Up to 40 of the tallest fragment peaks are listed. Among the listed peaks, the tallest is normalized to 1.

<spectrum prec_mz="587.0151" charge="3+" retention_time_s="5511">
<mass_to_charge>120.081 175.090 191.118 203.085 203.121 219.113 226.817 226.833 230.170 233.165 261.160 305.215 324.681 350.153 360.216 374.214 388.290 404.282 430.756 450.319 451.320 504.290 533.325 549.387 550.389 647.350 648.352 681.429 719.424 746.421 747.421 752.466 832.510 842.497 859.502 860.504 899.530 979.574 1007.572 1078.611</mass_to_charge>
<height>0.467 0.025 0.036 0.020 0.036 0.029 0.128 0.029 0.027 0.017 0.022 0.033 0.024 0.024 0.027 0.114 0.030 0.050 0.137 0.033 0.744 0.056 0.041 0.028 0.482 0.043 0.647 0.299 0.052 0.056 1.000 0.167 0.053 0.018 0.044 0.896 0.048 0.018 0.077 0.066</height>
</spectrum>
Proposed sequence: [TMTpro]-VEDVLFAMVK[TMTpro]
Assignment confidence: 0.99
Chemical formula: C69[13C]14H137N13[15N]4O21S; Precursor mass error: -0.7 ppm; Explained intensity: 87%; Backbone bonds with an ion: 9 of 9; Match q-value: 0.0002; Observed mass: 1758.023 Da; Order not fixed by the main ion series: none
Matched peaks: immonium F 120.081 | internal AM-CO 175.090 | internal FA-CO 191.118 | internal AM 203.085 | internal FA 219.113 | internal LF-CO 233.165 | internal LF 261.160 | tag ion 305.215 | internal FAM 350.153 | b1 404.282 | y1 451.320 | b2 533.325 | y2 550.389 | b3 648.352 | y3 681.429 | a4 719.424 | b4 747.421 | y4 752.466 | a5 832.510 | b5-H2O 842.497 | b5 860.504 | y5 899.530 | a6 979.574 | b6 1007.572 | b7 1078.611

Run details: Enzyme used for proteolysis: trypsin. For these measurements the instrument was Orbitrap Fusion Lumos.